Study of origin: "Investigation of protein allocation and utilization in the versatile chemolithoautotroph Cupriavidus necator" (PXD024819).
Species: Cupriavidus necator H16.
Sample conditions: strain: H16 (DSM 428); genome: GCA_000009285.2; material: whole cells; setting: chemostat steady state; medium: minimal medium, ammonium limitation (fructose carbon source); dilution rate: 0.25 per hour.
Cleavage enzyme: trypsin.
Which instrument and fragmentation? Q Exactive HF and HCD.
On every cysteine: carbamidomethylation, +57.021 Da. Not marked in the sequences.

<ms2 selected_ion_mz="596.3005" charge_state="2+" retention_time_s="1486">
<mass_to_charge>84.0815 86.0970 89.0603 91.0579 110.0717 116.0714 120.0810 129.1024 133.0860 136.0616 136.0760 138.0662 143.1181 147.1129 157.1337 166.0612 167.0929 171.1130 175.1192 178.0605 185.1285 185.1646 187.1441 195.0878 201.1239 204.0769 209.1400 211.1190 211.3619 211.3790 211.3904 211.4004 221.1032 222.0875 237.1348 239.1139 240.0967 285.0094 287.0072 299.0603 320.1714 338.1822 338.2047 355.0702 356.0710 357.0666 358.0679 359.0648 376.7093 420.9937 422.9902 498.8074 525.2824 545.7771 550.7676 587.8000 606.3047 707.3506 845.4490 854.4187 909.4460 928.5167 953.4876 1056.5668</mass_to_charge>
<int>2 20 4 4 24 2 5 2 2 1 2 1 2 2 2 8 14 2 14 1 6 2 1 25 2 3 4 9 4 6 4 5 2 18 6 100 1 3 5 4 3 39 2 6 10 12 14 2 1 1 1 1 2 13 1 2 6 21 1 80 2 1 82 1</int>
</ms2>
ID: THVFTCSALR
Match confidence: 99%
PTMs: only the fixed ones
Molecular formula: C51H82N16O15S
Precursor error: -0.2 ppm
Explained intensity: 69%
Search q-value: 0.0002
Stretches of unproven order: C6-L9
Annotated peaks: imm L/I 86.0970, imm H 110.0717, imm F 120.0810, internal-AL-CO 157.1337, y1 175.1192, internal-AL 185.1285, internal-HV-CO 209.1400, a2 211.1190, b2-H2O 221.1032, internal-HV 237.1348, b2 239.1139, b3-H2O 320.1714, b3 338.1822, y9++ 545.7771, y5 606.3047, y6 707.3506, y7 854.4187, y8 953.4876